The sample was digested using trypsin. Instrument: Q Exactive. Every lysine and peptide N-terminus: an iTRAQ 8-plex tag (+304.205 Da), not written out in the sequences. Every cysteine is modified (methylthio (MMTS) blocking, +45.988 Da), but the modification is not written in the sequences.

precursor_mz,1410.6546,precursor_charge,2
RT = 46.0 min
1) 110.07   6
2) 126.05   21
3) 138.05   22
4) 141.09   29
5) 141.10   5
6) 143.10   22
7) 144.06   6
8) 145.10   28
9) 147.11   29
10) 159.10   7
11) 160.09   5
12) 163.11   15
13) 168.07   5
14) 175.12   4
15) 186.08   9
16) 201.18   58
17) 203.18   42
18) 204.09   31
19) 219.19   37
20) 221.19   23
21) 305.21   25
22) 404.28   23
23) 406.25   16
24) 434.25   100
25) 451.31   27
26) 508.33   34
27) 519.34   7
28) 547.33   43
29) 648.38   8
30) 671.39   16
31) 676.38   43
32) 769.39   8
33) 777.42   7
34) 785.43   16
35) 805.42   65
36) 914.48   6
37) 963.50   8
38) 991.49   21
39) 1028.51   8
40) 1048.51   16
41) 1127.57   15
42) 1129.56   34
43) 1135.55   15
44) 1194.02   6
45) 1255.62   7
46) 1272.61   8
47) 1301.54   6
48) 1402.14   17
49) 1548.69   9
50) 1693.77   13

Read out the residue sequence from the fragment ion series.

At charge 2+, a precursor m/z of 1410.6546 gives a neutral mass of 2819.295 Da.

Reading the y ions from the C-terminus, with water plus a proton (19.018) as the start:
y1 451.31: +432.29 = K(+304.21)
y2 508.33: +57.02 = G
y3 671.39: +163.06 = Y
y4 785.43: +114.04 = N
y5 914.48: +129.05 = E
y6 1028.51: +114.03 = N
y(n) 1548.69: +520.18 = a gap that this step does not resolve
MH+ minus the last y ion: 1271.61 = a gap that this step does not resolve

b series (read from the N-terminus; start 1.007, a proton):
b1 434.25: +433.24 = E with the terminal +304.21
b2 547.33: +113.08 = L/I
b3 676.38: +129.05 = E
b4 805.42: +129.04 = E
b5 991.49: +186.07 = W
b6 1048.51: +57.02 = G
b7 1135.55: +87.04 = S
b8 1272.61: +137.06 = H

Combined: ELEEWGSH{520.18}NENYGK. These steps give only the mass of each gap. L = Leu or Ile.

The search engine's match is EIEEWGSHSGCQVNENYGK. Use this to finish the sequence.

SGC(mmts)QV weighs 520.177, for the gap of 520.18.
Total: 2819.310 Da calculated, 2819.295 Da from the precursor.

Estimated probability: 0.99
Identified fragments: 110.07 immonium H, 305.21 whole tag, 406.25 a1, 434.25 b1, 451.31 y1, 508.33 y2, 519.34 a2, 547.33 b2, 648.38 a3, 671.39 y3, 676.38 b3, 777.42 a4, 785.43 y4, 805.42 b4, 914.48 y5, 963.50 a5, 991.49 b5, 1028.51 y6, 1048.51 b6, 1135.55 b7, 1194.02 y18++, 1272.61 b8, 1402.14 precursor-NH3++, 1548.69 y11